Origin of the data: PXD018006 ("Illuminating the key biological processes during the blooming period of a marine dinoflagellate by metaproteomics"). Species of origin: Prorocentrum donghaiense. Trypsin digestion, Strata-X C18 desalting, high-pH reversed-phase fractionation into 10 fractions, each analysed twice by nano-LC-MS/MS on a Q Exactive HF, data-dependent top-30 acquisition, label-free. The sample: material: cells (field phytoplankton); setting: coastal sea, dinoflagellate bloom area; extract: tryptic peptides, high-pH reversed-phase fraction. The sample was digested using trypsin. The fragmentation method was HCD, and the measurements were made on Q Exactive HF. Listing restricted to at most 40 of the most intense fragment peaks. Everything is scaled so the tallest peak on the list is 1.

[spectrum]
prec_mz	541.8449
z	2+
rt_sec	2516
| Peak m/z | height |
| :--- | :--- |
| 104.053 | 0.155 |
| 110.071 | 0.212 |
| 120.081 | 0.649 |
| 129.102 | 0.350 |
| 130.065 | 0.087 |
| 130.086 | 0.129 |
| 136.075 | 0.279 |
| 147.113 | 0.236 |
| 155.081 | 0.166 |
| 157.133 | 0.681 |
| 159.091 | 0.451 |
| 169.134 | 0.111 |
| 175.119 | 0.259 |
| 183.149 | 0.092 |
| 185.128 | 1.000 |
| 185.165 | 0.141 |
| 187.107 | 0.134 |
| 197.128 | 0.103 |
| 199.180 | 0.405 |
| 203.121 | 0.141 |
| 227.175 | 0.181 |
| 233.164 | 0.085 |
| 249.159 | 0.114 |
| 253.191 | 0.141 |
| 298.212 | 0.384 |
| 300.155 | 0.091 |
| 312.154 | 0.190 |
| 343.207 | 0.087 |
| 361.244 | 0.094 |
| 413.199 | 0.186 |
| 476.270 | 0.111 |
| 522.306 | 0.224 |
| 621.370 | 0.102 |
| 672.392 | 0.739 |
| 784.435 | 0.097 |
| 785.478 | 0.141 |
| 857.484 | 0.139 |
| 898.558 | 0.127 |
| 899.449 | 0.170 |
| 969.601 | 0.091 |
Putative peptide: IALLPVDTLK (prob. 0.99)
Modified residues: none
Elemental formula: C51H91N11O14
Calculated monoisotopic mass: 1081.6747 Da
Error: +0.5 ppm
Bonds covered: 7 of 9
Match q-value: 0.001
Source protein: ADP,ATP carrier protein (PCOR1329_LOCUS74246, A0ABN9X7V5)
Residues the ladder does not order: P5-V6, T8-L9
Identified fragments: y1-H2O at 129.10 | y1-NH3 at 130.09 | y1 at 147.11 | a2 at 157.13 | int(PV-CO) at 169.13 | b2 at 185.13 | int(PV) at 197.13 | int(LL-CO) at 199.18 | int(LL) at 227.18 | b3 at 298.21 | int(PVD) at 312.15 | y3 at 361.24 | y4 at 476.27 | y6 at 672.39 | y7 at 785.48 | y8 at 898.56 | y9 at 969.60